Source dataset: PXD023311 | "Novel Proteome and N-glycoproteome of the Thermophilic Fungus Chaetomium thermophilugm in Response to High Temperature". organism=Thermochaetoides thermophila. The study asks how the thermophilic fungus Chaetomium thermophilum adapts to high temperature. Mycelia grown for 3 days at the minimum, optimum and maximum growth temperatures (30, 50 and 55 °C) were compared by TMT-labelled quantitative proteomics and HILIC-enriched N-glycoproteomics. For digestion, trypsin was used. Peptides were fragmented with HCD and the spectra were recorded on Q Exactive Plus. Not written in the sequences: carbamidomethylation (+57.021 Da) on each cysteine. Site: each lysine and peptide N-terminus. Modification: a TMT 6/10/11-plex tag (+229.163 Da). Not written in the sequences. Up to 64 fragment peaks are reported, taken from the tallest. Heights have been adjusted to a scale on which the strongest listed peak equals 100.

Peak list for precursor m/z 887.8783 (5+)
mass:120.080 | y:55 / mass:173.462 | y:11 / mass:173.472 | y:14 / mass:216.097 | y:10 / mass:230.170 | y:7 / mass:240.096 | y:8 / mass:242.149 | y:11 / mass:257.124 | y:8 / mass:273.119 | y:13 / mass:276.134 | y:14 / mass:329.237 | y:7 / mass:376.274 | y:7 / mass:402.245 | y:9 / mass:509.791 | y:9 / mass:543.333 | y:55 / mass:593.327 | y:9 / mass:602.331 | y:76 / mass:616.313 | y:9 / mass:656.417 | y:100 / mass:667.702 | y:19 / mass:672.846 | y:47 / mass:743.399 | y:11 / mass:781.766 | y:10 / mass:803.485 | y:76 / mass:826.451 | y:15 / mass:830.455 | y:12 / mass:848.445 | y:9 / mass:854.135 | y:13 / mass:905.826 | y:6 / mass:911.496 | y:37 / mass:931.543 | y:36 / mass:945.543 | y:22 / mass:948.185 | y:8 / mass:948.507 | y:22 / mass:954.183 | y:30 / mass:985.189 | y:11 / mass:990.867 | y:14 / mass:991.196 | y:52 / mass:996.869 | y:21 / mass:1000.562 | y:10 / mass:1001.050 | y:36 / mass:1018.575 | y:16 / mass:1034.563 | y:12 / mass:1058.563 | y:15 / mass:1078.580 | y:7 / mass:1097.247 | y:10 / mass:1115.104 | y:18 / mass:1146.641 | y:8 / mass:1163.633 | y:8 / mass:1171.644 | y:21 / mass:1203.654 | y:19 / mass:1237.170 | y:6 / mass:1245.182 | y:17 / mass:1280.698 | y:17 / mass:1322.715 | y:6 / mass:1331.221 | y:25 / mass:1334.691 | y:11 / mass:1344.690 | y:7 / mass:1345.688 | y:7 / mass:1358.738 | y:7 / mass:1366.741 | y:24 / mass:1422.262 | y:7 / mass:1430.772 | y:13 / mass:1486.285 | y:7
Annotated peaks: y7+ = 848.445 | y11+ = 1344.690 | y11++ = 672.846 | y15++ = 1001.050 | y15+++ = 667.702 | y16++ +D = 1058.563 | y17++ +L = 1115.104 | y18++ +L = 1171.644 | y19++ +F = 1245.182 | y19+++ = 830.455 | y20++ +A = 1280.698 | y20+++ = 854.135 | y21++ +T = 1331.221 | y22++ +A = 1366.741 | y22+++ = 911.496 | y23++ +Q = 1430.772 | y23+++ = 954.183 | y24+++ +Q = 996.869 | y25+++ +I = 1034.563 | y27+++ +GM = 1097.247 | b1+ +V = 329.237 | b3+ +VD = 543.333 | b4+ +I = 656.417 | b5+ +F = 803.485 | b6+ +Q = 931.543 | b7+ +S = 1018.575 | b8+ +Q = 1146.641 | b9+ +G = 1203.654 | b10+ +M = 1334.691 | y21-NH3++ = 1322.715 | y23-NH3++ = 1422.262 | y24-NH3++ = 1486.285 | b7-H2O+ = 1000.562 | int. QS = 216.097 | int. IQ = 242.149 | int. QQ = 257.124 | int. SQG = 273.119 | int. FQ = 276.134 | immonium F = 120.080 | intact tag = 230.170 | y11+ isotope = 1345.688
Call: VVDIFQSQGMIQQATAFLLDALKDNRPEHGHLQTR [0.99]
Mass error: -1.9 ppm
Bond coverage: 21 of 34
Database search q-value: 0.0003
Protein: Clathrin heavy chain (CTHT_0072960, G0SHQ1)
Species: Chaetomium thermophilum
Stretches of unproven order: V2-D3, A21-D24, N25-E28, H29-R35